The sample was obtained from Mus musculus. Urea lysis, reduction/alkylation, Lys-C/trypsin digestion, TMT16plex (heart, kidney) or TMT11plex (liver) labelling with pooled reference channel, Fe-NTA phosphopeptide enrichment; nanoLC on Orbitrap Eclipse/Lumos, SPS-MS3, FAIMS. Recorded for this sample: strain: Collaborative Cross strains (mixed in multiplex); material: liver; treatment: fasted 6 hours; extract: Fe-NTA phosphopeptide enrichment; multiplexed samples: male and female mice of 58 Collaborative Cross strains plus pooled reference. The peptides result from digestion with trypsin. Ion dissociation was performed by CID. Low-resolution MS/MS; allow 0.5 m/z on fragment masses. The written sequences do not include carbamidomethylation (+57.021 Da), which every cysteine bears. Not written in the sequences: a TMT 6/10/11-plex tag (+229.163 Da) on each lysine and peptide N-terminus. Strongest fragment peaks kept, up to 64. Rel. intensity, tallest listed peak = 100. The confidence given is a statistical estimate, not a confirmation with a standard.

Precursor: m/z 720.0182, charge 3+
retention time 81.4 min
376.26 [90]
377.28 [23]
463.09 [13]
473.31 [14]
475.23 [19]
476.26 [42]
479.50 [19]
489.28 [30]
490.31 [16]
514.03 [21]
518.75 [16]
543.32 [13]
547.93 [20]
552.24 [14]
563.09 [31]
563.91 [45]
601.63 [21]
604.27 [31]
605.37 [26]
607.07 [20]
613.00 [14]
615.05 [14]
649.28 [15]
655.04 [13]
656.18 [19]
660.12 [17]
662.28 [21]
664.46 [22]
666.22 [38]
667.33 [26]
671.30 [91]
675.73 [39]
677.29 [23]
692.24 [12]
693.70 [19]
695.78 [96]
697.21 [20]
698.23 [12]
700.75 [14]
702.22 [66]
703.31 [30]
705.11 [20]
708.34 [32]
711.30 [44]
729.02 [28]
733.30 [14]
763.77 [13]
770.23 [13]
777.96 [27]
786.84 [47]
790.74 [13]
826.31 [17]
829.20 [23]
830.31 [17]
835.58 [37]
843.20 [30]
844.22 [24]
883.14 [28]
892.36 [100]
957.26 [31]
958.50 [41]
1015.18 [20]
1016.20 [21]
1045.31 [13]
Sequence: YSSVYGAS(+79.97)VSDEDLK
Estimated probability: 55%
Not ruled out: YSSVYGASVS(+79.97)DEDLK (45%)
From protein: MICOS complex subunit Mic19 (Chchd3, Q9CRB9); Protein positions: 49-63; Organism: Mus musculus; Neutral mass: 2157.033 Da
Peak labels for the first candidate:
y1: 376.26
y1 isotope: 377.28
y2: 489.28
y8-H3PO4++: 552.24
b8++ or b9-H3PO4++: 563.09
y3: 604.27
b10++ or y10-H2O++: 656.18
b11-H3PO4++: 664.46
b4: 666.22
b12-H3PO4++: 729.02
y4: 733.30
b12++: 777.96
b13++: 835.58
b14++: 892.36
b7: 957.26